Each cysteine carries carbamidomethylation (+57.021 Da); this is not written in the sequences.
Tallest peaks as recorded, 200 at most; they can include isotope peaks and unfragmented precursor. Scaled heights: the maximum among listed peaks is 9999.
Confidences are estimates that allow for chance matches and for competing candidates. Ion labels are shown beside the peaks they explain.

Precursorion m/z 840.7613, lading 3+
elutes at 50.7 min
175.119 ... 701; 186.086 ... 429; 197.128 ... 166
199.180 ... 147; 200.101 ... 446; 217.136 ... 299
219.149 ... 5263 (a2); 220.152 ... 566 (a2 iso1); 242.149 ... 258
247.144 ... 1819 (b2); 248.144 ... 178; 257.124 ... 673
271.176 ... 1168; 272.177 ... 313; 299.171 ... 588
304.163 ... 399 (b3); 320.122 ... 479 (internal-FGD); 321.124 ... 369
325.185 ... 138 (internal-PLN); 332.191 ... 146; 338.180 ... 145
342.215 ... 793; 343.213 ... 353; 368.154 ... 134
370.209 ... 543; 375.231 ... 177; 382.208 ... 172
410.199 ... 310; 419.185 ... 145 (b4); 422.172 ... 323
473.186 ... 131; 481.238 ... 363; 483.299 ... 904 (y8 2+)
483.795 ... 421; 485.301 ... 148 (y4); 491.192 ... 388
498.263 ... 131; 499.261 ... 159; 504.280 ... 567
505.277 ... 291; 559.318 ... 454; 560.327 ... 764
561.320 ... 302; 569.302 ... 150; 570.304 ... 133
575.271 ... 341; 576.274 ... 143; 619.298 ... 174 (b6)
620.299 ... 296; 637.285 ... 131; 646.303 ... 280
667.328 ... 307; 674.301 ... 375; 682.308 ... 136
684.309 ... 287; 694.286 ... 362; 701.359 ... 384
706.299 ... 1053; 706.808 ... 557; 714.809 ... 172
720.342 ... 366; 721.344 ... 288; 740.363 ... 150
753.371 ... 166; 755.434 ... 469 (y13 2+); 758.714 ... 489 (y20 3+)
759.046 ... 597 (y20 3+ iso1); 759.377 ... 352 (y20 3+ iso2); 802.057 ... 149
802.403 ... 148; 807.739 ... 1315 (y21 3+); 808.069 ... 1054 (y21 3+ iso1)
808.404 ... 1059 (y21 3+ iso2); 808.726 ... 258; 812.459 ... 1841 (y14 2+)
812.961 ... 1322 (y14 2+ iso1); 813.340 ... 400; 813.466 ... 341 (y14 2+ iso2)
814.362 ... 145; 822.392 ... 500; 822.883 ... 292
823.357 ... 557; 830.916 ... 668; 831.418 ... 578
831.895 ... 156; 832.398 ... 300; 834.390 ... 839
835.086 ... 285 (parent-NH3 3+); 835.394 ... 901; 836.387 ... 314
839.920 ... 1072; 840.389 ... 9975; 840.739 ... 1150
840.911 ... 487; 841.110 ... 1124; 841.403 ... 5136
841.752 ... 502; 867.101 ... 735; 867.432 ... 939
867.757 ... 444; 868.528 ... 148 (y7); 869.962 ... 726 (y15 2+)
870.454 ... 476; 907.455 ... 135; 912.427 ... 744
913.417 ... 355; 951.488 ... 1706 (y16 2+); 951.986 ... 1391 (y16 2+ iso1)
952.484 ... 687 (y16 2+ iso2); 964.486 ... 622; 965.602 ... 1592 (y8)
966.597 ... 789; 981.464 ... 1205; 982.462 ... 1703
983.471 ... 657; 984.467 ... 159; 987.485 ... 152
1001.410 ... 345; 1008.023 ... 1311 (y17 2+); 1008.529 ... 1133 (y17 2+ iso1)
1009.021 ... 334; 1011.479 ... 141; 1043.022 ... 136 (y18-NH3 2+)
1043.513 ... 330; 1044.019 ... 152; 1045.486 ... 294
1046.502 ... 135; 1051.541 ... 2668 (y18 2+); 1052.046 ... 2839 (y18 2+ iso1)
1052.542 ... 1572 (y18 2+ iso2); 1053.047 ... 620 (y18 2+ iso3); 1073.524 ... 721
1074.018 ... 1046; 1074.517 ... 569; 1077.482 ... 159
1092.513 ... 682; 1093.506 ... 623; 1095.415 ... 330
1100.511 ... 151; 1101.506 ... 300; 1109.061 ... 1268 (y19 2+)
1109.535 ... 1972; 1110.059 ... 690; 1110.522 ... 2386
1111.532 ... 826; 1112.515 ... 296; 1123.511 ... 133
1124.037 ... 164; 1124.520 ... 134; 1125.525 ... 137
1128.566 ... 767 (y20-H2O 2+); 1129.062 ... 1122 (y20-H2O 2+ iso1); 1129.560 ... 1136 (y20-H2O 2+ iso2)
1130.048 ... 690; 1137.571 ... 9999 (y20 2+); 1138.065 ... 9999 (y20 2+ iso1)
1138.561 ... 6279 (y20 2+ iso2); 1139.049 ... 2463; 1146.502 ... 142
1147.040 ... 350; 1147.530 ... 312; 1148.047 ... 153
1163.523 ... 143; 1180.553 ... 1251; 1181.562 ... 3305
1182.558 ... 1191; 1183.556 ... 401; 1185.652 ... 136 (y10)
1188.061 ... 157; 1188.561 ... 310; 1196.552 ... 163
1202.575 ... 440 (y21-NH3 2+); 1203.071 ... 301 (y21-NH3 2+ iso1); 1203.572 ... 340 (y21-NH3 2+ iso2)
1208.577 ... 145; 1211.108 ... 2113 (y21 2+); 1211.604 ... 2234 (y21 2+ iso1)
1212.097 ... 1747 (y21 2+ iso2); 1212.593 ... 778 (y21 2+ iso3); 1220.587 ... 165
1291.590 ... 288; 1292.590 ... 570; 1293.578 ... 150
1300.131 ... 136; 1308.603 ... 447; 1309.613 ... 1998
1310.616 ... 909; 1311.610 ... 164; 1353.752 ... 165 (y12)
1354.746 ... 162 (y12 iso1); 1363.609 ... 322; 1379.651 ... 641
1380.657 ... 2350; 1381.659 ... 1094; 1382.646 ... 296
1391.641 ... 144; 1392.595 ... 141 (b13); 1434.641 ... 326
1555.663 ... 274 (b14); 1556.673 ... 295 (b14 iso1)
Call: VFGDSLM(+31.99)DNRPAGYPLNRPIQK 40%
Observed mass: 2519.262 Da

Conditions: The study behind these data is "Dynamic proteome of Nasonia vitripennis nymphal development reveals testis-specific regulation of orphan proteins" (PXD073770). Source species: Nasonia vitripennis. Proteins were cut into peptides with trypsin. Run on Q Exactive HF.